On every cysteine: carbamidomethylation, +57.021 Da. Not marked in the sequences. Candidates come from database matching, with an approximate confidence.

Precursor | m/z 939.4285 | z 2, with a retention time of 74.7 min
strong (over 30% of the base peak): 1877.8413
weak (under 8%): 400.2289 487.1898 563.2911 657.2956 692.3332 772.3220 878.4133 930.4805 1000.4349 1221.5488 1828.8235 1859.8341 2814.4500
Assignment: HSFDGLDLDWEYPGAR (0.90)
Modified residues: none | Precursor error: +2.4 ppm | Bond coverage: 7 of 15 | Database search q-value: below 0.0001 | Observed mass: 1876.842 Da
Marked peaks: 400.23 = y4+; 487.19 = b4+; 563.29 = y5+; 657.30 = b6+; 692.33 = y6+; 772.32 = b7+; 878.41 = y7+; 1000.43 = b9+; 1221.55 = y10+; 1877.84 = prec+

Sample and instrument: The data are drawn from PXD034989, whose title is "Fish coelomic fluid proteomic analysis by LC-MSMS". For digestion, trypsin was used. Instrument for these spectra: timsTOF Pro.